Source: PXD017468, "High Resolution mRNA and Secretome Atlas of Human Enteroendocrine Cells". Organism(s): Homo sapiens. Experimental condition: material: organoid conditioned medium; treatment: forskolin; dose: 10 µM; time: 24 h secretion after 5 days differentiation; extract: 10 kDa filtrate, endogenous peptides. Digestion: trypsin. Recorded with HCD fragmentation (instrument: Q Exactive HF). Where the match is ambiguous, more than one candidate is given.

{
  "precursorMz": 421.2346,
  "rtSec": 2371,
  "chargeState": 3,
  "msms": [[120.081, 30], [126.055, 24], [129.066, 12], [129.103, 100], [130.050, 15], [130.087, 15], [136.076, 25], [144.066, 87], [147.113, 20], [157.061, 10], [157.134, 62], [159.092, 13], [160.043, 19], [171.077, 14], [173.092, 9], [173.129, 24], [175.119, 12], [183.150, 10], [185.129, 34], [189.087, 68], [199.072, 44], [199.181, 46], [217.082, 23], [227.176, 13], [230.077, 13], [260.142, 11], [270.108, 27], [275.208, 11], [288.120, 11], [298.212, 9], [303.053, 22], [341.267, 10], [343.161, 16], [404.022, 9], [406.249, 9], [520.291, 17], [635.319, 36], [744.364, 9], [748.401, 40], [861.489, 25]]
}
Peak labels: 147.113 y1+ +K; 275.208 y2+ +K; 406.249 y3+ +M; 520.291 y4+ +N; 635.319 y5+ +D; 748.401 y6+ +L; 861.489 y7+ +L; 217.082 b2+ +DT; 288.120 b3+ +A; 129.103 y1-H2O+; 130.087 y1-NH3+; 199.072 b2-H2O+; 270.108 b3-H2O+; 189.087 a2+; 298.212 int(ALL); 343.161 int(LDN)
First choice: DTALLLDNMKK (confidence 99%)
Calculated monoisotopic mass: 1260.6748 Da | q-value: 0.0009 | Taxon: Homo sapiens | Neutral mass: 1260.682 Da | Residues the ladder does not order: D1-T2